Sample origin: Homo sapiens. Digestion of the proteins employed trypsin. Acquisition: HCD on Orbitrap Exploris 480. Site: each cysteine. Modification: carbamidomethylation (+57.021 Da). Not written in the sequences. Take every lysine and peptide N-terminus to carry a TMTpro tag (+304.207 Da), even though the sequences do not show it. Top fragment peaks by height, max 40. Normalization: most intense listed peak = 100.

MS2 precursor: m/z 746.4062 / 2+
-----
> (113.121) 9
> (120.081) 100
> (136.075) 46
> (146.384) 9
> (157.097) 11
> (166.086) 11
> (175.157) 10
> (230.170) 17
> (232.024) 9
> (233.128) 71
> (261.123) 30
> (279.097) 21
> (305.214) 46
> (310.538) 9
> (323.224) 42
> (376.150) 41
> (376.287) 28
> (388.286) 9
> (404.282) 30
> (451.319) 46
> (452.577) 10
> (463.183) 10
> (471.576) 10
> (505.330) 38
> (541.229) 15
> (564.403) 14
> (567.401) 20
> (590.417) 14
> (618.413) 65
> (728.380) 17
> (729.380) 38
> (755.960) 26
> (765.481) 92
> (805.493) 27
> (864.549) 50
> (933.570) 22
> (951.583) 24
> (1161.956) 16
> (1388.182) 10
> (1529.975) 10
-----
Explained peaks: imm(F) (120.081); imm(Y) (136.075); y1 (166.086); int(PY-CO) (233.128); int(PY) (261.123); int(YD) (279.097); cleaved tag (305.214); int(PYD) (376.150); a1 (376.287); b1 (404.282); int(SPYD) (463.183); b2 (505.330); y4 (541.229); a3 (590.417); b3 (618.413); b4 (765.481); b5 (864.549); b6-H2O (933.570); b6 (951.583)
ID: VTIFVSPYDF 0.99
Modifications: only the fixed ones
Elemental formula: C67[13C]7H107N11[15N]2O19
Monoisotopic mass: 1490.7982 Da
Matched intensity: 67%
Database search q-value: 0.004
Protein match: Fibulin-7 (FBLN7, Q53RD9)
Residues: 430-439
Species: Homo sapiens
Measured neutral mass: 1490.798 Da
Residues whose order the peaks leave open: P7-D9